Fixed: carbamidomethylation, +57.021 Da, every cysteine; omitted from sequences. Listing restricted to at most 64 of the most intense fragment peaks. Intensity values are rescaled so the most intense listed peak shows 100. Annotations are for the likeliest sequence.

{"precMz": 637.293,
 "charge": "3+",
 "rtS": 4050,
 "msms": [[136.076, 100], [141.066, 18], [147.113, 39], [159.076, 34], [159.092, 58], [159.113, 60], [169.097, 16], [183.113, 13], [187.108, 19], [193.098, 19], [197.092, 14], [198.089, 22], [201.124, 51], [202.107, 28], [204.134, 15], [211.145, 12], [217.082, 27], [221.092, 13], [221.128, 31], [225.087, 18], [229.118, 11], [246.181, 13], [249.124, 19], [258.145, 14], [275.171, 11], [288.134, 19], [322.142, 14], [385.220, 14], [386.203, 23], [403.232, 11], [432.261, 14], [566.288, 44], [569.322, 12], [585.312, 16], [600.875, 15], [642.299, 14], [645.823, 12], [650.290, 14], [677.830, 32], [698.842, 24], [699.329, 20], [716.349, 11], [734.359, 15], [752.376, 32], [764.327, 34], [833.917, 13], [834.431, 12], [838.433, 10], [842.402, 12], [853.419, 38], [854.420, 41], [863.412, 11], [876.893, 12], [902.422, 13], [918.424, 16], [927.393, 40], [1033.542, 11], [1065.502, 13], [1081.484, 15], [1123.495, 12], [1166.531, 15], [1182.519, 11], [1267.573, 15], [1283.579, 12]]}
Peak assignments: 147.113 = y1, 246.181 = y2, 432.261 = y3, 569.322 = y4, 716.349 = y5, 918.424 = y6, 1081.484 = y7, 1182.519 = y8, 1283.579 = y9, 642.299 = y9++, 159.076 = b2, 699.329 = y5-NH3, 141.066 = b2-H2O, 198.089 = b3-H2O, 136.076 = immonium Y, 159.092 = immonium W
Likeliest peptide: ASGYTFTTYW(+15.99)M(+15.99)HWVK 55% or ASGYTFTTYW(+15.99)MH(+15.99)WVK 10% or none of these 35%
The doubt is over which residue is modified.

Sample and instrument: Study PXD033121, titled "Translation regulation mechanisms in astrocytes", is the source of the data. This one is from Mus musculus. Protease for the digest: trypsin. The instrument in this experiment was Q Exactive HF; ions were fragmented by HCD.